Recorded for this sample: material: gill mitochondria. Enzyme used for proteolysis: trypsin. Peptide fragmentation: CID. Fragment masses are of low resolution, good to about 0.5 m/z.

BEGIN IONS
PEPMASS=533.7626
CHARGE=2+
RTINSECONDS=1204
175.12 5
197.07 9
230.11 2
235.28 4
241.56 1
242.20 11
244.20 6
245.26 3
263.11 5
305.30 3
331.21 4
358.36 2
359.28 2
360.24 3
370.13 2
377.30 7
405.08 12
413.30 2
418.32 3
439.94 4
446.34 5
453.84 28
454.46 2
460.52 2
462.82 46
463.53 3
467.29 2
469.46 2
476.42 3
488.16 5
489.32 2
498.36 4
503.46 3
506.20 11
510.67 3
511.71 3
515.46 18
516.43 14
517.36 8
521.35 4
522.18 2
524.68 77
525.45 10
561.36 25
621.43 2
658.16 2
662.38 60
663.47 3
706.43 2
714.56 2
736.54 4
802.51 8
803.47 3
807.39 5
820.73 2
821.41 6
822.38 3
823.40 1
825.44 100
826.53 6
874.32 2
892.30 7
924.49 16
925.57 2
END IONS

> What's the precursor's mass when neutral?
Computed: 1065.511 Da. Method: (m/z − 1.00728) × 2.

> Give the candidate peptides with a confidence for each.
AAVYTDDGVR
P(correct): 0.99

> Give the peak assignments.
175.12: y1; 331.21: y3; 446.34: y4; 561.36: y5; 662.38: y6; 825.44: y7; 413.30: y7^2; 924.49: y8; 462.82: y8^2; 498.36: y9^2; 242.20: b3; 506.20: b5; 807.39: y7-H2O; 453.84: y8-H2O^2; 377.30: a4; 524.68: p-H2O^2; 663.47: y6+i; 826.53: y7+i; 925.57: y8+i

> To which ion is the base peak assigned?
m/z 825.44 is y7: the last 7 residues (YTDDGVR), charge 1+.

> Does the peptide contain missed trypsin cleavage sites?
Count: 0.